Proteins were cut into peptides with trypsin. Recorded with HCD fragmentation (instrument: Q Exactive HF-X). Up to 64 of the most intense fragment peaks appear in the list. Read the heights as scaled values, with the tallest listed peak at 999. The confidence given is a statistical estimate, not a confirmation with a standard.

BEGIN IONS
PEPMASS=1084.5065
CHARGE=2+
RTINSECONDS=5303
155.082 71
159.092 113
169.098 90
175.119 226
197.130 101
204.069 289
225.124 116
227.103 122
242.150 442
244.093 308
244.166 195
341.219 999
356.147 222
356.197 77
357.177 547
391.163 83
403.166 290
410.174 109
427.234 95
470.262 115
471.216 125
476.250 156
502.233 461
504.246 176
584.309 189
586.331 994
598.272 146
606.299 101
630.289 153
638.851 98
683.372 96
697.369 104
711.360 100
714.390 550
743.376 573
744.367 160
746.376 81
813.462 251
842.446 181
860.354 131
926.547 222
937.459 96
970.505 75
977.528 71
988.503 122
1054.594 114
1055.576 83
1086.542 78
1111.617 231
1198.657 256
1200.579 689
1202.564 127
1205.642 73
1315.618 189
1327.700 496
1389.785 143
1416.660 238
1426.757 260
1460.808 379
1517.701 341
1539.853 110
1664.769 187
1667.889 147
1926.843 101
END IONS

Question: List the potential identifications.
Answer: {"LQDFFTTDPDLEEFEPPK": 0.99}

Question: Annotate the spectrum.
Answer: {"y3": 341.22, "y10": 1200.58, "b3": 357.18, "b2": 242.15, "y13": 1517.70, "y12": 1416.66, "y2": 244.17, "y11": 1315.62, "y14": 1664.77, "b4": 504.25, "a4": 476.25, "y8": 988.50, "b2-NH3": 225.12, "y4": 470.26, "internal DFF": 410.17, "internal QDF": 391.16, "y6": 746.38}

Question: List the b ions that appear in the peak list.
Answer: b2, b3 and b4.